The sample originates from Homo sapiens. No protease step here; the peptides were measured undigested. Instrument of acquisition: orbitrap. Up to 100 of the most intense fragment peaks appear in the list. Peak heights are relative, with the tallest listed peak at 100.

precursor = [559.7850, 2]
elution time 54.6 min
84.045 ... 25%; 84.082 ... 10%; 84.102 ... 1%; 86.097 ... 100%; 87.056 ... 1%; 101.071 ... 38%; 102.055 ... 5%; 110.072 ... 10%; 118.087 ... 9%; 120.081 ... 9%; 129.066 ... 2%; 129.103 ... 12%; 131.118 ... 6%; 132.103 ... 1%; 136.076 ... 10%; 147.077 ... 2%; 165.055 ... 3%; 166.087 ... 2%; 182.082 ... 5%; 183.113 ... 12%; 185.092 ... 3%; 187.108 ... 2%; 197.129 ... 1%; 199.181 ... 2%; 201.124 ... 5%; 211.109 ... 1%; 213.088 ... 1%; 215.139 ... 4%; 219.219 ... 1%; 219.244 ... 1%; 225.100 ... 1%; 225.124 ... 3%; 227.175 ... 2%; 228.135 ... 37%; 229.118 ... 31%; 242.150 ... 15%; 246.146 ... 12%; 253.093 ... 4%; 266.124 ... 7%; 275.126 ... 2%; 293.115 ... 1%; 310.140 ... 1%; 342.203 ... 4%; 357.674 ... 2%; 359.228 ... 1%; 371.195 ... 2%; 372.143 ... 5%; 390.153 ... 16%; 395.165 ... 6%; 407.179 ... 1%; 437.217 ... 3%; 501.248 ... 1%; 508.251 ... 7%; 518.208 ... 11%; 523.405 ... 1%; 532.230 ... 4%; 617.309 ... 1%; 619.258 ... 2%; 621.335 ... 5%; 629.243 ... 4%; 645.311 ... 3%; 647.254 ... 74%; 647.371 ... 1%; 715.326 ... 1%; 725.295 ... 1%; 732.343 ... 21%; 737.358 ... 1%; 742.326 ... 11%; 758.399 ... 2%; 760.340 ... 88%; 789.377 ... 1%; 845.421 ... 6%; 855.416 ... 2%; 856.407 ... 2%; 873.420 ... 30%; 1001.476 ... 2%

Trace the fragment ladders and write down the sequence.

The neutral mass of the precursor (m/z 559.7850, 2+) is 1117.555 Da.

y series from the C-terminal end, starting value H2O + H+ (19.018):
y1 118.087: +99.069 = V
y2 246.146: +128.059 = Q
y3 359.228: +113.082 = L/I
Last y ion to MH+: 759.33 = a stretch of undetermined residues

b-ion ladder, read starting at the N-terminus, from a single proton (1.007):
b2 253.093: +252.086 = possibly D + H
b3 390.153: +137.060 = H
b4 518.208: +128.055 = Q
b5 647.254: +129.046 = E
b6 760.340: +113.086 = L/I
b7 873.420: +113.080 = L/I
b8 1001.476: +128.056 = Q
The last b ion falls 99.08 short of MH+ minus water, which corresponds to V

Putting the steps together: <gap 252.086>HQELLQV. This is not a full sequence. I and L are not distinguished.

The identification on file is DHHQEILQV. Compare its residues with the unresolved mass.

- DH: calculated 252.086, observed 252.086
Its calculated mass is 1117.552 Da, and the precursor gives 1117.555.

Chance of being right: 99%
Identified fragments: 118.087 y1; 246.146 y2; 359.228 y3; 253.093 b2; 390.153 b3; 518.208 b4; 647.254 b5; 760.340 b6; 873.420 b7; 437.217 b7++; 1001.476 b8; 501.248 b8++; 228.135 y2-H2O; 229.118 y2-NH3; 342.203 y3-NH3; 372.143 b3-H2O; 629.243 b5-H2O; 742.326 b6-H2O; 855.416 b7-H2O; 856.407 b7-NH3; 225.100 a2; 619.258 a5; 732.343 a6; 199.181 internal-IL-CO; 227.175 internal-IL; 242.150 internal-LQ; 266.124 internal-HQ; 275.126 internal-HH; 371.195 internal-QEI; 395.165 internal-HQE; 508.251 internal-HQEI; 532.230 internal-HHQE; 84.045 E-H2O immonium; 86.097 L/I immonium; 101.071 Q immonium; 102.055 E immonium; 110.072 H immonium